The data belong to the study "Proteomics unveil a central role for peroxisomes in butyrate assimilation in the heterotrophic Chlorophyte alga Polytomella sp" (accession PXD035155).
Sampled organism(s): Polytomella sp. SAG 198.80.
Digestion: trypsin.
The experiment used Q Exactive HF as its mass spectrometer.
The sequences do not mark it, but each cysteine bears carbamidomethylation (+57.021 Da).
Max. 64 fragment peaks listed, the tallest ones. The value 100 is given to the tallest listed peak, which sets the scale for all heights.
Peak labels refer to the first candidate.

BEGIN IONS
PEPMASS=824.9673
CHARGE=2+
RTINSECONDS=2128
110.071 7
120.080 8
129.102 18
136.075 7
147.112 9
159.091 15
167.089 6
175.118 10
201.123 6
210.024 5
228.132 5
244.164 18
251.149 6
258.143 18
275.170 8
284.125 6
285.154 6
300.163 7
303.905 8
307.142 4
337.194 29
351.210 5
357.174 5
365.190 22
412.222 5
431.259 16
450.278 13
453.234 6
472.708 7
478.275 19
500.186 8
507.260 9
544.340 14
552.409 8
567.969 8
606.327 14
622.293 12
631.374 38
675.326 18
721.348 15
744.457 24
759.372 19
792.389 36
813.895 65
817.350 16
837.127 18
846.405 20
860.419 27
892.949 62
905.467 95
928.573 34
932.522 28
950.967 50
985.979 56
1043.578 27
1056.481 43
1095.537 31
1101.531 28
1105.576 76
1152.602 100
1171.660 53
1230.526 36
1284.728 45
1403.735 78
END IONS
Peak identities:
m/z 147.11: y1+
m/z 275.17: y2+
m/z 431.26: y4+
m/z 544.34: y5+
m/z 631.37: y6+
m/z 744.46: y7+
m/z 928.57: y9+
m/z 1171.66: y11+
m/z 1284.73: y12+
m/z 228.13: b3+
m/z 365.19: b4+
m/z 478.28: b5+
m/z 606.33: b6+
m/z 721.35: b7+
m/z 792.39: b8+
m/z 905.47: b9+
m/z 129.10: y1-H2O+
m/z 258.14: y2-NH3+
m/z 337.19: a4+
m/z 450.28: a5+
m/z 285.15: int. GVQ
m/z 357.17: int. LQD
m/z 110.07: imm. H
What it could be:
  VAGHLQDALLSLGVQK [secure, 99%]
Modified residues: none | Formula: C73H125N21O22 | Theoretical neutral mass: 1647.9308 Da | Backbone bonds with an ion: 12 of 15 | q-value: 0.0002 | Protein match: Group 1 truncated hemoglobin (PPAR00522_LOCUS21162, A0A7S0VKG0) | Protein positions: 236-251 | Measured neutral mass: 1647.920 Da